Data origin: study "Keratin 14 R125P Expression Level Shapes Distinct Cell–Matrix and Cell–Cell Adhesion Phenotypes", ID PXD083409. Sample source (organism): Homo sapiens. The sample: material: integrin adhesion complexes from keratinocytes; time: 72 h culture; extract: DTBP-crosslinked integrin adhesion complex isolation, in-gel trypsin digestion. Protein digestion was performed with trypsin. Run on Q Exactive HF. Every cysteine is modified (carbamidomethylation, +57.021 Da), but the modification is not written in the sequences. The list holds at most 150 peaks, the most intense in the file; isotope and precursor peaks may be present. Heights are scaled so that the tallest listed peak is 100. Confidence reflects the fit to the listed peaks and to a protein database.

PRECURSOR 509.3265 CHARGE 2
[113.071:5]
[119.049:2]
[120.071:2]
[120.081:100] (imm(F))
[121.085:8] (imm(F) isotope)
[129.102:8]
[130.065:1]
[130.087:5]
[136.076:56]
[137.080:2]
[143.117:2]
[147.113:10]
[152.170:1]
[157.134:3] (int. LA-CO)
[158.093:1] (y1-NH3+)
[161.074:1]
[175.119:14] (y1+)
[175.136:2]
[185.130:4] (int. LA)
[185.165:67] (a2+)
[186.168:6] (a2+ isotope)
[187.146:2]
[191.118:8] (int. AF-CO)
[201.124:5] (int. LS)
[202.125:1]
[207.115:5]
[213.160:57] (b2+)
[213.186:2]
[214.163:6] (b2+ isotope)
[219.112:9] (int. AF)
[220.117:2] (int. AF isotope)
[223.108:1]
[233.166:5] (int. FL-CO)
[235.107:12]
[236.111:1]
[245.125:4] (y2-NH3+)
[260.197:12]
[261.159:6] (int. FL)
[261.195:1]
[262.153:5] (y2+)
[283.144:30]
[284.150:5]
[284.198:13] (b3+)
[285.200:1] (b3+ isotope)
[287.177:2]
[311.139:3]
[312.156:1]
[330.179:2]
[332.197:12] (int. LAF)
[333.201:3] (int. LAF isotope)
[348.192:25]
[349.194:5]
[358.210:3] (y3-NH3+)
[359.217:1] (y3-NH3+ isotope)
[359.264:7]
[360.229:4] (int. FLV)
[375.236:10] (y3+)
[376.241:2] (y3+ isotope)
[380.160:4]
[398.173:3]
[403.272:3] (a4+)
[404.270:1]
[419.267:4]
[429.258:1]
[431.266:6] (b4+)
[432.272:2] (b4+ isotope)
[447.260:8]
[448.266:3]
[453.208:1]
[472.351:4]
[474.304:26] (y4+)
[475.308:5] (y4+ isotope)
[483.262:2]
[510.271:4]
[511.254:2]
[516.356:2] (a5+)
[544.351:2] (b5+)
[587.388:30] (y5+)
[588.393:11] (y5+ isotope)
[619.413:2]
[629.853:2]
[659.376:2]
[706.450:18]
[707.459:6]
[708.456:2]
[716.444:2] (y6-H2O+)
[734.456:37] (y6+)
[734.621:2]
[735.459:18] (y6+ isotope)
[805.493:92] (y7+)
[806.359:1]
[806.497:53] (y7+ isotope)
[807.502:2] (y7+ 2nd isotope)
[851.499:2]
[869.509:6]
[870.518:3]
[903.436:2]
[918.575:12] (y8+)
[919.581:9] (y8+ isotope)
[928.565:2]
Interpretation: VLAFLVLSR
ID confidence: 0.99
Modifications: none | Chemical formula: C49H84N12O11 | Mass error: +0.2 ppm | Backbone bonds with an ion: 8 of 8 | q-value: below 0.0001 | Stretches of unproven order: none